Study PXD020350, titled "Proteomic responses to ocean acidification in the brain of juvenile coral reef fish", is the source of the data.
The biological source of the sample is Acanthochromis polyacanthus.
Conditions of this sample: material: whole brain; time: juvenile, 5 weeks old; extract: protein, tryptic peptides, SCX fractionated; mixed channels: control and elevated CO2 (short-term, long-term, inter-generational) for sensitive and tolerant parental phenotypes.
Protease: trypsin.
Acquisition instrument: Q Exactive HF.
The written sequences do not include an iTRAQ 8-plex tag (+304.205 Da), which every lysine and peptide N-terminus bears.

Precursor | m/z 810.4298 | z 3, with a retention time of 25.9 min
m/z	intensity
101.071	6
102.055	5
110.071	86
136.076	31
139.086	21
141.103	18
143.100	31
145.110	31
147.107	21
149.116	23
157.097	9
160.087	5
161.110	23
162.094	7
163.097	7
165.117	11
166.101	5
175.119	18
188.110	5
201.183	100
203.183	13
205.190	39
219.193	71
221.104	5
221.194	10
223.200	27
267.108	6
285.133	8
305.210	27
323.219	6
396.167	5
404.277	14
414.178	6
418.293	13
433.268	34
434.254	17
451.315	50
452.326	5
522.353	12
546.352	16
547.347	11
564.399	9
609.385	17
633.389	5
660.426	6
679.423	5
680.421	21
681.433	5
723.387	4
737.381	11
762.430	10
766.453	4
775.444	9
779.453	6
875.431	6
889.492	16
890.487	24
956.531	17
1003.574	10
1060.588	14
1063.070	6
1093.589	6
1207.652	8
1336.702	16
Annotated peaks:
451.315,y1 +K
522.353,y2 +A
609.385,y3 +S
680.421,y4 +A
956.531,y6 +FE
1093.589,y7 +H
433.268,b1 +Q
546.352,b2 +L
633.389,b3 +S
762.430,b4 +E
890.487,b5 +Q
1003.574,b6 +L
1060.588,b7 +G
1207.652,b8 +F
1336.702,b9 +E
737.381,b10++ +H
875.431,b12++ +FE
396.167,int(FEH-H2O)
414.178,int(FEH)
101.071,Imm-Q
102.055,Imm-E
110.071,Imm-H
305.210,intact tag
Call: QLSEQLGFEHFEASAK
How sure: highly likely, 90%
Alternatives: none
Modified residues: only the fixed ones
Elemental formula: C95[13C]14H169N27[15N]2O33
Theoretical neutral mass: 2428.2848 Da
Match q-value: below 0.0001
Source protein: Ras-related protein Rab-3 (A0A3Q1I4K9)
Residues: 151-166
Taxon: Acanthochromis polyacanthus
Precursor neutral mass: 2428.268 Da